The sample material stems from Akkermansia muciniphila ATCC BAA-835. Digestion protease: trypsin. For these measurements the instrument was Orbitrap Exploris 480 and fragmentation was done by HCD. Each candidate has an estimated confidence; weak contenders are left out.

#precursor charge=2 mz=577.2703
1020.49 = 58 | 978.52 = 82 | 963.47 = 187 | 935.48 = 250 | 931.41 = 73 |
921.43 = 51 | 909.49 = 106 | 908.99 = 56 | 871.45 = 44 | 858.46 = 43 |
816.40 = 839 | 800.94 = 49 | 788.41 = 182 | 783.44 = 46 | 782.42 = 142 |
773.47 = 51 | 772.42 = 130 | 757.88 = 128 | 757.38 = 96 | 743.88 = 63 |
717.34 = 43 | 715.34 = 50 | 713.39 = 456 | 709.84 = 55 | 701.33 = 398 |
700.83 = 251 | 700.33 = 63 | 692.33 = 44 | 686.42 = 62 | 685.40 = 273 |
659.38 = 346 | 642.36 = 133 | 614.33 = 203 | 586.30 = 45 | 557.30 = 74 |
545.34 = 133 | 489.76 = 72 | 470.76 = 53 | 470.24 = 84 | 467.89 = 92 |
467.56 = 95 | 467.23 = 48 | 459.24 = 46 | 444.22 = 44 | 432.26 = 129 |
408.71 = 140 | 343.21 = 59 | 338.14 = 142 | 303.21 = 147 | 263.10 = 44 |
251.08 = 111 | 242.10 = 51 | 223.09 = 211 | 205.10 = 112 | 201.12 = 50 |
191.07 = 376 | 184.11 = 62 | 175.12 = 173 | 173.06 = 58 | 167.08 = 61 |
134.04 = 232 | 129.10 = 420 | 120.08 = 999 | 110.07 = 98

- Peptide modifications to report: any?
  No, there is none to report.

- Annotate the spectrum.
  134.04 is y1 | 191.07 is y2 | 338.14 is y3 | 444.22 is b4 | 557.30 is b5 | 614.33 is b6 | 713.39 is b7 | 816.40 is b8 | 408.71 is b8++ | 963.47 is b9 | 1020.49 is b10 | 173.06 is y2-H2O | 685.40 is a7 | 788.41 is a8 | 935.48 is a9 | 205.10 is FG internal | 223.09 is CF-CO internal | 251.08 is CF internal | 120.08 is imm. F

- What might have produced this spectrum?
  TARDLGVCFGD, confident

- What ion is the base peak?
  The ion at m/z 120.08 is imm. F, corresponding to the immonium ion of phenylalanine.

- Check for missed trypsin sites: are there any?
  n = 1; after R3.

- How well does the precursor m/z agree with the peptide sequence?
  The theoretical value, m/z 577.2690, yields a relative error of +2.3 ppm.

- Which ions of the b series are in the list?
  b4, b5, b6, b7, b8, b9 and b10.